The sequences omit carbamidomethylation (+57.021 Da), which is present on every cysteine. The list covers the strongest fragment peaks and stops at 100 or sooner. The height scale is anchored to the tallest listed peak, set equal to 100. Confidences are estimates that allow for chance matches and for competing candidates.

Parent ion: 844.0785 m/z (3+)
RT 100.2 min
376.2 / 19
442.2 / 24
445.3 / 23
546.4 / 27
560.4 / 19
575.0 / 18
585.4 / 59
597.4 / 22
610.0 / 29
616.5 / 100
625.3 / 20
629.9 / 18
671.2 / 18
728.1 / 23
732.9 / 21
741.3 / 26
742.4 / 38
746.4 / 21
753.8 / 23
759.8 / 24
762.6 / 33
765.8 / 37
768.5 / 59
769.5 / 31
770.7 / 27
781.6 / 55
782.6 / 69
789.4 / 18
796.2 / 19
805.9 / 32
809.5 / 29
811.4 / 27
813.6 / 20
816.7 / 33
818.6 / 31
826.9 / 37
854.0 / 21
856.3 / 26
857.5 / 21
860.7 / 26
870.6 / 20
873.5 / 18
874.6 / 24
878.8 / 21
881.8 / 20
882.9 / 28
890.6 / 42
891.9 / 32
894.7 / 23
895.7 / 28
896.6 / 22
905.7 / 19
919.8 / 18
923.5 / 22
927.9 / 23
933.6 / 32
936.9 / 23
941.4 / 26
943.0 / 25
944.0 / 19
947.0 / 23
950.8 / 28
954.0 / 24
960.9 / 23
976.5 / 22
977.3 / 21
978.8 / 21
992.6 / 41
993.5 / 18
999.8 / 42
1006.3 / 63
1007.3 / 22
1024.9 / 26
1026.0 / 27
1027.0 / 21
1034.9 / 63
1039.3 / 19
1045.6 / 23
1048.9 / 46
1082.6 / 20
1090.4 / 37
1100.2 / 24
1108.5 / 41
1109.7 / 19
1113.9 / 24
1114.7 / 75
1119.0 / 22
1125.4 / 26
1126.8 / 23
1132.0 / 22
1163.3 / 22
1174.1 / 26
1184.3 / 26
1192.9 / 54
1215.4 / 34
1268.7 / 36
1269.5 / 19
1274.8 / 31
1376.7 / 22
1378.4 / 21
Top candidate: NSLFFSAQPFEITASTNN(+0.98)EGNLK
Probability: 45%
Also possible: NSLFFSAQPFEITASTN(+0.98)NEGNLK, probability 30%; NSLFFSAQPFEITASTNNEGN(+0.98)LK, probability 10%; N(+0.98)SLFFSAQPFEITASTNNEGNLK, probability 10%
The fragments leave the site open.
Source protein: Apolipoprotein B-100 (APOB, P04114)
What each peak is (first sequence): 560.4 = y5; 789.4 = y7; 890.6 = y8; 1048.9 = y10; 818.6 = y15^2+; 882.9 = y16^2+; 1108.5 = y20^2+; 895.7 = b8; 992.6 = b9; 1268.7 = b11; 1192.9 = b22^2+; 445.3 = b4-NH3; 768.5 = b14-H2O^2+; 993.5 = b9 isotope; 1269.5 = b11 isotope

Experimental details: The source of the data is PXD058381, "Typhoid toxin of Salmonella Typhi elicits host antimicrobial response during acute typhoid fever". Sample species: Homo sapiens. Protease used: trypsin. Spectra from LTQ Orbitrap Elite, fragmentation method CID. Low-resolution MS/MS; allow 0.5 m/z on fragment masses.